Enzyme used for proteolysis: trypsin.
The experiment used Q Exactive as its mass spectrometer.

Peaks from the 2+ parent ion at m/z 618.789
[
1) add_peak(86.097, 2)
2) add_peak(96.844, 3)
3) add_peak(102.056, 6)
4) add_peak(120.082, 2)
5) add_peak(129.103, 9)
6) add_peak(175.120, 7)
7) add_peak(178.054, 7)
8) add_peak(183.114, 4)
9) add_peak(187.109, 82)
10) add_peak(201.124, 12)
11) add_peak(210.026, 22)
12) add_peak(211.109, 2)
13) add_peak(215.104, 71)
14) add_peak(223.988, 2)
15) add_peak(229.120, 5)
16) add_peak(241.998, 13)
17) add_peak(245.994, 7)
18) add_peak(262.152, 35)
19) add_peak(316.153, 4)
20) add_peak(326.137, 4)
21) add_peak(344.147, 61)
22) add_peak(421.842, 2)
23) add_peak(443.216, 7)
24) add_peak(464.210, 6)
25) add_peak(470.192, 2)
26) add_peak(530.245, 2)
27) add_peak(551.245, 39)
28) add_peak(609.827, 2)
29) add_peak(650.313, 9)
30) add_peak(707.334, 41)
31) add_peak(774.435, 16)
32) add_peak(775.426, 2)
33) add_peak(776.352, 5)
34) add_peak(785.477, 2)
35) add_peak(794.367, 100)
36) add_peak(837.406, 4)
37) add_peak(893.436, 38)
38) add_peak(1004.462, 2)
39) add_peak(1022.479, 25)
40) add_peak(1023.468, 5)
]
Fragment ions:
imm E 102.056
y1 175.120
a2 187.109
internal VE-CO 201.124
internal VE-H2O 211.109
b2 215.104
internal VE 229.120
y2 262.152
a3 316.153
b3-H2O 326.137
b3 344.147
b4 443.216
y4 464.210
b5 530.245
y5 551.245
y6 650.313
y7 707.334
y8-H2O 776.352
y8 794.367
y9 893.436
y10-H2O 1004.462
y10 1022.479
What it could be:
- DVEVSGVSSDSR	0.99
Share of listed intensity explained: 84%
Bonds covered: 9 of 11
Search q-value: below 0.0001